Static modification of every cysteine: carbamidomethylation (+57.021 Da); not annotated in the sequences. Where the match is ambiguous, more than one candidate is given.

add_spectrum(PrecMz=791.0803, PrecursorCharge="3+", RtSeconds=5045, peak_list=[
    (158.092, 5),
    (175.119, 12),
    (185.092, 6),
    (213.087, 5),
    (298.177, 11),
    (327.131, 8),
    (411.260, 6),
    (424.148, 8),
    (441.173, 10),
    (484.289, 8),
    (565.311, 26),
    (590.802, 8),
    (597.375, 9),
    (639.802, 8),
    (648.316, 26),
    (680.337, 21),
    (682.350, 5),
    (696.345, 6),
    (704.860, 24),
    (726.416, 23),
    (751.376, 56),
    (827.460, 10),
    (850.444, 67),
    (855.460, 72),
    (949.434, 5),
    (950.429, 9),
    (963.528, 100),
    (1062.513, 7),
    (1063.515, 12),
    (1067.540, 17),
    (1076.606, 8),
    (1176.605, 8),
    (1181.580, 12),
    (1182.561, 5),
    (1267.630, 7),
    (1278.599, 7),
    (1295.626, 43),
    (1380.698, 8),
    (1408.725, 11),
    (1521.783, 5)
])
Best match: RVVELEEPDNNILVADTAAFR
P(correct): 99%
Lower-ranked matches: nothing close
PTMs: none | Theoretical neutral mass: 2370.2179 Da | Share of listed intensity explained: 85% | Bonds covered: 13 of 20 | Measured neutral mass: 2370.219 Da
Peak identities: 175.119 = y1, 565.311 = y5, 680.337 = y6, 751.376 = y7, 850.444 = y8, 963.528 = y9, 1076.606 = y10, 484.289 = b4, 597.375 = b5, 726.416 = b6, 855.460 = b7, 1067.540 = b9, 1181.580 = b10, 1295.626 = b11, 648.316 = b11++, 704.860 = b12++, 1521.783 = b13, 158.092 = y1-NH3, 1278.599 = b11-NH3, 639.802 = b11-NH3++, 696.345 = b12-NH3++, 827.460 = a7, 1267.630 = a11, 185.092 = PD-CO internal, 213.087 = PD internal, 327.131 = PDN internal, 441.173 = PDNN internal

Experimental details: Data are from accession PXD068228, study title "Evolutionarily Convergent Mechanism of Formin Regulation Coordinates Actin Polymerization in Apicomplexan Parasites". The sample under study is from Toxoplasma gondii ME49. Recorded for this sample: strain: ME49; extract: in-gel tryptic digest. The peptides result from digestion with trypsin. These spectra were measured on Orbitrap Eclipse.